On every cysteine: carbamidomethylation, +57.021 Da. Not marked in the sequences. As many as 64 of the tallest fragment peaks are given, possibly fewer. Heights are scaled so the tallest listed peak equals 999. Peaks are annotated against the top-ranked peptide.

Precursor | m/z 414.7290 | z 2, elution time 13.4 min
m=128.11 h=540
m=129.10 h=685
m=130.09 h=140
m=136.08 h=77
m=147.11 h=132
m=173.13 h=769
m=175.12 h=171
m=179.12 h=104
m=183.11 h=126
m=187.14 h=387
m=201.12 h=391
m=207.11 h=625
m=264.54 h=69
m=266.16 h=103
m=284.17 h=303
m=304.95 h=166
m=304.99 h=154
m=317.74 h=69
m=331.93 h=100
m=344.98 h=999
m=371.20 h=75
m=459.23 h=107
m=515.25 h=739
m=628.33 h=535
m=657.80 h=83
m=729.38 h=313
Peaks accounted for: y1+ 147.11, y2+ 284.17, y3+ 371.20, y5+ 515.25, y6+ 628.33, y7+ 729.38, b2+ 201.12, y1-H2O+ 129.10, y1-NH3+ 130.09, y2-H2O+ 266.16, b2-H2O+ 183.11, a2+ 173.13
Best match: VTLGSSHK
P(correct): 99%
Other contenders: -
Mods: none
Calculated mass: 827.4501 Da
Precursor mass error: -8.0 ppm
Share of listed intensity explained: 54%
Bonds covered: 6 of 7
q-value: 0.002
Protein match: Melanoma-associated antigen B4 (Mageb4, A2A9R3)
Taxon: Mus musculus
Measured neutral mass: 827.443 Da

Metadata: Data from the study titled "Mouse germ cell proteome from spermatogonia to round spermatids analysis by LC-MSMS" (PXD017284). In terms of species, the sample is from Mus musculus. Sample details: material: male germ cells; fraction: fraction 3. Digestion enzyme: trypsin. Spectra were recorded on Q Exactive HF using HCD fragmentation.